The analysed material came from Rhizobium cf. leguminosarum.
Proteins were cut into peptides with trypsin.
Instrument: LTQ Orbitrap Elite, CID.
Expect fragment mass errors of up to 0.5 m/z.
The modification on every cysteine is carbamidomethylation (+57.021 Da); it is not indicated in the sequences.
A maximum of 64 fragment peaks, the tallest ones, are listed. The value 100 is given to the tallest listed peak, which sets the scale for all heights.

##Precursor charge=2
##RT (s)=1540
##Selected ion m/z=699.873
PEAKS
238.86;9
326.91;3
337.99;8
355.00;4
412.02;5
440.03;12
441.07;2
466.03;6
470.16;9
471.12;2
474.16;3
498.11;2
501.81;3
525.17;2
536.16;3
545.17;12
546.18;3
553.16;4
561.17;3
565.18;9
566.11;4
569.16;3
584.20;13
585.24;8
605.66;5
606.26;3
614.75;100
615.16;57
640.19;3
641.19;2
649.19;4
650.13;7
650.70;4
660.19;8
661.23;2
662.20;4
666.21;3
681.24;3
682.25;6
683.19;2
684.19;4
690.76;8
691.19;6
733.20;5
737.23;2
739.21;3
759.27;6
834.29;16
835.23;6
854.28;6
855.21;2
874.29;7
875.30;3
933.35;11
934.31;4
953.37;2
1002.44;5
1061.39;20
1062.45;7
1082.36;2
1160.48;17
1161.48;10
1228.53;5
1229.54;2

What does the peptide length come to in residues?
13 residues.

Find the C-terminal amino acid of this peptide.
Arginine, written R.

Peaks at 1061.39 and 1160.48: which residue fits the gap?
The match is valine (V): gap 99.09, residue mass 99.07.

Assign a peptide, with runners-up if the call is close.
{"THVQVTATSGLER": 0.99}

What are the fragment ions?
238.86  b2
337.99  b3
466.03  b4
474.16  y4
561.17  y5
565.18  b5
566.11  b5 isotope
662.20  y6
666.21  b6
690.76  precursor-H2O++
733.20  y7
737.23  b7
834.29  y8
835.23  y8 isotope
933.35  y9
934.31  y9 isotope
1061.39  y10
1062.45  y10 isotope
1160.48  y11
1161.48  y11 isotope

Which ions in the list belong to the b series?
b2, b3, b4, b5, b6 and b7.

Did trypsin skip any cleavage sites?
Missed cleavages: none.